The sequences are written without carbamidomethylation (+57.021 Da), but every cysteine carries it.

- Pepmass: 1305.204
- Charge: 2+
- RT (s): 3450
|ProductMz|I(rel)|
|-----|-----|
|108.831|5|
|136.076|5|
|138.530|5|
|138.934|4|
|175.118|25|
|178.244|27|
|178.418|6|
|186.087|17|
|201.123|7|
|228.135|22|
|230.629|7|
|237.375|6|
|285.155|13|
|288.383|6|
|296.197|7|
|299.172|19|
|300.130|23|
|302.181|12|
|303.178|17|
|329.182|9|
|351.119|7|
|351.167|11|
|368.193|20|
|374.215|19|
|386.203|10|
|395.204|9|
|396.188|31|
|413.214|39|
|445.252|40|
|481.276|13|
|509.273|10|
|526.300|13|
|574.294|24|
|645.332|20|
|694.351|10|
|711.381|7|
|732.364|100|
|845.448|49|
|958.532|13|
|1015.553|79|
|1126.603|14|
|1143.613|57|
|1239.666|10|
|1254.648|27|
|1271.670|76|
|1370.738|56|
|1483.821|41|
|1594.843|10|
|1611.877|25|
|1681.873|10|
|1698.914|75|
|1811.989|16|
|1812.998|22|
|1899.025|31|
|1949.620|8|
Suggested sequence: LNGQIGQSISQLVQQGIISAEAAQR
Confidence in the match: 99%
Alternatives: none
Calculated monoisotopic mass: 2608.3933 Da | Bonds covered: 22 of 24 | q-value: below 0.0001 | Order not shown by the fragments: L1-N2, G6-Q7
Peak identities: 175.118 -> y1 | 303.178 -> y2 | 374.215 -> y3 | 445.252 -> y4 | 574.294 -> y5 | 645.332 -> y6 | 732.364 -> y7 | 845.448 -> y8 | 958.532 -> y9 | 1015.553 -> y10 | 1143.613 -> y11 | 1271.670 -> y12 | 1370.738 -> y13 | 1483.821 -> y14 | 1611.877 -> y15 | 1698.914 -> y16 | 1811.989 -> y17 | 1899.025 -> y18 | 228.135 -> b2 | 285.155 -> b3 | 413.214 -> b4 | 526.300 -> b5 | 711.381 -> b7 | 1239.666 -> b12 | 1594.843 -> b15 | 1254.648 -> y12-NH3 | 1681.873 -> y16-NH3 | 395.204 -> b4-H2O | 396.188 -> b4-NH3 | 509.273 -> b5-NH3 | 694.351 -> b7-NH3 | 186.087 -> int. GQ | 201.123 -> int. SI | 299.172 -> int. GQI | 300.130 -> int. NGQ | 329.182 -> int. QSI | 386.203 -> int. IGQS | 1812.998 -> y17 M+1

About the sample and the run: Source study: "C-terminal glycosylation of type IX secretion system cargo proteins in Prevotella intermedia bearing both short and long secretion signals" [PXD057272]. Species: Prevotella intermedia ATCC 25611 = DSM 20706. The digesting enzyme was trypsin. The mass spectrometer used for acquisition was Orbitrap Fusion Lumos.